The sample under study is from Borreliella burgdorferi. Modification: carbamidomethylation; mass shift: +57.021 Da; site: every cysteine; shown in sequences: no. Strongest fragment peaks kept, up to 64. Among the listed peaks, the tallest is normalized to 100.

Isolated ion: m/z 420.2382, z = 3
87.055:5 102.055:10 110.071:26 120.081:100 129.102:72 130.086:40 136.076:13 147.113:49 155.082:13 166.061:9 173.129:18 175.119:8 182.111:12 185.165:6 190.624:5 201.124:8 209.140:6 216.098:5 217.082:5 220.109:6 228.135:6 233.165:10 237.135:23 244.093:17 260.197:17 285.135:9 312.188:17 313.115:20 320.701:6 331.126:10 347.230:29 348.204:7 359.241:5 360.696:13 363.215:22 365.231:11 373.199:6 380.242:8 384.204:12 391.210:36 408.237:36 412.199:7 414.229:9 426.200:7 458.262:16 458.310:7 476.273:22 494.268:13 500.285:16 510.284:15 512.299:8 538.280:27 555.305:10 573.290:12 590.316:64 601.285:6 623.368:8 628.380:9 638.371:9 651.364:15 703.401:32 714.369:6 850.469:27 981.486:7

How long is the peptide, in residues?
Its length is 11 residues.

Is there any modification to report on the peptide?
Yes, it is modified: acetylation on the N-terminus.

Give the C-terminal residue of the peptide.
Lysine, K.

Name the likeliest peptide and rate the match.
[+42.0106]-FPGVIINESIK, very strong, 99%

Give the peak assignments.
87.06 Imm-N | 102.06 Imm-E | 120.08 Imm-F | 129.10 y(1)-H2O | 130.09 y(1)-NH3 | 147.11 y(1) | 260.20 y(2) | 313.12 NES-H2O internal | 331.13 NES internal | 347.23 y(3) | 458.26 y(4)-H2O | 476.27 y(4) | 573.29 y(5)-NH3 | 590.32 y(5) | 703.40 y(6)

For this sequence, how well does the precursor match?
The computed m/z is 420.2396; the error is therefore -3.3 ppm.

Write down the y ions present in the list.
y1, y2, y3, y4, y5 and y6.

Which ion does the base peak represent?
It is Imm-F at m/z 120.081: the immonium ion of phenylalanine.